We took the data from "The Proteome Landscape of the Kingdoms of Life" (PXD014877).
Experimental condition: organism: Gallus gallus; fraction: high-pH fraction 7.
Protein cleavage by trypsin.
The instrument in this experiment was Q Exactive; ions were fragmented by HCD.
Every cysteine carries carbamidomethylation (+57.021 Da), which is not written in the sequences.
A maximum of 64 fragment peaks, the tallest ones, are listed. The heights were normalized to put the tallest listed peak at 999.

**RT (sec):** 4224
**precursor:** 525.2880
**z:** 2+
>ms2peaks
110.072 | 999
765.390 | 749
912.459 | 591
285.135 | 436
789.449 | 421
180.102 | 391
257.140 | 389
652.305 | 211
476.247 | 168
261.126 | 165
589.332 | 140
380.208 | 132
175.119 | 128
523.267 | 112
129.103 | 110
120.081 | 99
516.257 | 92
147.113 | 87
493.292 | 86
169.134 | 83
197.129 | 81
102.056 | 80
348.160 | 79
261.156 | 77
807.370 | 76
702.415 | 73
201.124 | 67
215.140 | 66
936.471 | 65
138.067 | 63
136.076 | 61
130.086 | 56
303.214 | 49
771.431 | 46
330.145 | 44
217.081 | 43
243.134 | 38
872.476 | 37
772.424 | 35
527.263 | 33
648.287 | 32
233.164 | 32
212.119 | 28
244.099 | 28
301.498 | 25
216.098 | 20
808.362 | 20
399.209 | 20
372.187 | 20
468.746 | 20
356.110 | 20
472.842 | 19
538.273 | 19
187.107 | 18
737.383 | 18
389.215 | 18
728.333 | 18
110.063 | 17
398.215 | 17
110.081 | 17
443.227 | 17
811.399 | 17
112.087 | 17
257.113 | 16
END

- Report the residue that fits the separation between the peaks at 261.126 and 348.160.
  The gap is 87.034, which matches serine (S), residue mass 87.032.

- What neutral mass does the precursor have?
  By the relation M = (m/z − 1.00728) × 2, M is 1048.561 Da.

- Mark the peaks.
  147.113 = y1 +K, 261.156 = y2 +N, 389.215 = y3 +Q, 476.247 = y4 +S, 589.332 = y5 +L, 702.415 = y6 +L, 789.449 = y7 +S, 468.746 = y8^2+ +M(+15.99), 261.126 = b2 +LM(+15.99), 348.160 = b3 +S, 129.103 = y1-H2O, 130.086 = y1-NH3, 372.187 = y3-NH3, 771.431 = y7-H2O, 772.424 = y7-NH3, 197.129 = b2-CH4SO, 330.145 = b3-H2O, 443.227 = internal LSQN

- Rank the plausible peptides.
  LM(+15.99)SLLSQNK (very strong)

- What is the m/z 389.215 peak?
  m/z 389.215, ion y3, the last 3 residues (QNK), charge 1+.

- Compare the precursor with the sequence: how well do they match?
  A theoretical m/z of 525.2866 puts the error at +2.6 ppm.

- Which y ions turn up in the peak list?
  y1, y2, y3, y4, y5, y6, y7 and y8.